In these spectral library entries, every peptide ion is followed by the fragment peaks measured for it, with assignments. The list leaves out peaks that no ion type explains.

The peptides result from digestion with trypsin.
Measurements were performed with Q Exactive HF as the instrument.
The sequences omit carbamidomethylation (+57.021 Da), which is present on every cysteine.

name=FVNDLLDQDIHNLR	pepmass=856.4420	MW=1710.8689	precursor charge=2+
m/z | RA | assignment
120.081 | 100 | immonium F
175.119 | 30 | y1
214.118 | 8 | internal-VN
219.149 | 97 | a2
229.118 | 10 | internal-DL
230.077 | 34 | internal-ND
247.143 | 40 | b2
288.202 | 10 | y2
329.145 | 16 | internal-VND
343.161 | 42 | internal-NDL
344.159 | 5 | b3-NH3
361.186 | 9 | b3
402.244 | 27 | y3
458.197 | 5 | b4-H2O
476.213 | 32 | b4
522.276 | 5 | y4-NH3
539.305 | 42 | y4
652.389 | 56 | y5
767.418 | 21 | y6
847.443 | 36 | parent-H2O++
878.449 | 16 | y7-NH3
895.474 | 49 | y7
993.466 | 8 | y8-NH3
1010.499 | 72 | y8
1123.585 | 62 | y9
1236.666 | 22 | y10
1351.691 | 12 | y11
1465.721 | 19 | y12
1466.748 | 16 | y12 iso1
//
Confidence in the match: 99%

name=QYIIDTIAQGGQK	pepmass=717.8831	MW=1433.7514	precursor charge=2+
m/z | RA | assignment
101.071 | 27 | a1
129.102 | 50 | y1-H2O
130.086 | 19 | y1-NH3
136.075 | 78 | immonium Y
147.113 | 36 | y1
187.144 | 17 | internal-TI-CO
200.103 | 10 | internal-AQ
201.123 | 13 | internal-ID-CO
215.139 | 14 | internal-TI
217.081 | 12 | internal-DT
229.118 | 15 | internal-ID
249.159 | 36 | internal-YI-CO
264.134 | 100 | a2
274.118 | 81 | b2-H2O
275.100 | 11 | b2-NH3
277.154 | 18 | internal-YI
292.128 | 83 | b2
312.155 | 23 | internal-IDT-H2O
330.165 | 26 | internal-IDT
332.192 | 22 | y3
387.204 | 40 | b3-H2O
388.184 | 30 | b3-NH3
389.215 | 63 | y4
401.203 | 11 | internal-DTIA
405.213 | 52 | b3
517.271 | 30 | y5
571.287 | 11 | y6-NH3
588.308 | 99 | y6
615.312 | 12 | b5-H2O
701.394 | 28 | y7
708.875 | 18 | parent-H2O++
802.442 | 44 | y8
917.466 | 87 | y9
1030.553 | 72 | y10
1143.637 | 41 | y11
//
Confidence in the match: 99%

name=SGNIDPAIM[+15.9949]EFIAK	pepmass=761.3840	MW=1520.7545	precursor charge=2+
m/z | RA | assignment
120.081 | 38 | immonium F
129.102 | 31 | y1-H2O
130.086 | 19 | y1-NH3
145.060 | 28 | b2
147.113 | 28 | y1
169.098 | 5 | internal-PA
172.071 | 9 | internal-GN
200.139 | 23 | y2-H2O
201.123 | 10 | y2-NH3
213.086 | 6 | internal-DP
218.149 | 18 | y2
228.134 | 20 | internal-NI
229.116 | 6 | internal-ID
231.109 | 10 | a3
259.103 | 100 | b3
282.181 | 7 | internal-PAI
331.229 | 5 | y3
343.161 | 8 | internal-NID
344.191 | 18 | a4
372.187 | 7 | b4
397.208 | 7 | internal-IDPA
470.187 | 7 | b5-NH3
478.304 | 6 | y4
487.217 | 6 | b5
518.282 | 10 | y9++
537.234 | 7 | internal-IM[+15.9949]EF
607.343 | 8 | y5
690.378 | 28 | y6-CH4SO
705.326 | 10 | internal-PAIM[+15.9949]EF
754.384 | 21 | y6
971.557 | 61 | y9-CH4SO
1035.554 | 47 | y9
1086.579 | 18 | y10-CH4SO
//
Confidence in the match: 99%

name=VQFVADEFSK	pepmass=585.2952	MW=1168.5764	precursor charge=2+
m/z | RA | assignment
84.045 | 18 | immonium E-H2O
84.081 | 26 | immonium K-NH3
101.071 | 6 | immonium Q
102.055 | 13 | immonium E
120.081 | 50 | immonium F
129.102 | 48 | y1-H2O
130.086 | 15 | y1-NH3
147.113 | 36 | y1
200.139 | 11 | a2
211.107 | 48 | b2-NH3
216.135 | 5 | y2-H2O
228.134 | 100 | b2
234.145 | 32 | y2
286.139 | 5 | internal-VAD
316.112 | 17 | internal-ADE
358.174 | 6 | b3-NH3
375.200 | 17 | b3
381.213 | 30 | y3
463.179 | 6 | internal-ADEF
510.257 | 25 | y4
526.756 | 6 | y9-H2O++
625.279 | 15 | y5
696.320 | 41 | y6
697.314 | 11 | y6 iso1
795.387 | 20 | y7
796.379 | 10 | y7 iso1
942.458 | 45 | y8
//
Confidence in the match: 99%

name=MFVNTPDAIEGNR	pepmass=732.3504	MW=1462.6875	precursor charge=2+
m/z | RA | assignment
104.053 | 14 | immonium M
120.081 | 25 | immonium F
175.119 | 19 | y1
186.124 | 3 | internal-VN-CO
213.085 | 3 | internal-PD
214.118 | 12 | internal-VN
215.139 | 3 | internal-IE-CO
216.098 | 20 | internal-NT
219.148 | 12 | internal-FV-CO
243.133 | 4 | internal-IE
247.142 | 6 | internal-FV
251.121 | 100 | a2
279.116 | 77 | b2
284.124 | 4 | internal-PDA
297.154 | 3 | internal-VNT-H2O
315.165 | 9 | internal-VNT
346.183 | 24 | y3
361.187 | 3 | internal-FVN
378.183 | 9 | b3
436.216 | 4 | y8++
475.224 | 16 | y4
477.737 | 3 | y9-H2O++
526.251 | 3 | internal-PDAIE
534.757 | 4 | y10-H2O++
535.252 | 8 | y10-NH3++
588.308 | 7 | y5
659.346 | 46 | y6
774.371 | 10 | y7
854.397 | 4 | y8-NH3
871.425 | 99 | y8
972.477 | 20 | y9
1068.499 | 8 | y10-H2O
1069.487 | 14 | y10-NH3
1086.512 | 39 | y10
1168.552 | 2 | y11-NH3
1185.591 | 19 | y11
//
Confidence in the match: 99%

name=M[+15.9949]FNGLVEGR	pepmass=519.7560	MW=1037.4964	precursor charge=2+
m/z | RA | assignment
72.081 | 31 | immonium V
84.045 | 11 | immonium E-H2O
86.097 | 100 | immonium L/I
87.056 | 14 | immonium N
102.055 | 12 | immonium E
120.081 | 55 | immonium F
158.093 | 10 | y1-NH3
175.119 | 11 | y1
231.114 | 9 | b2-CH4SO
232.140 | 24 | y2
267.116 | 29 | a2
286.140 | 6 | internal-VEG
295.109 | 9 | b2
361.184 | 10 | y3
460.251 | 16 | y4
630.355 | 26 | y6
727.366 | 6 | y7-NH3
744.399 | 28 | y7
891.463 | 5 | y8
//
Confidence in the match: 99%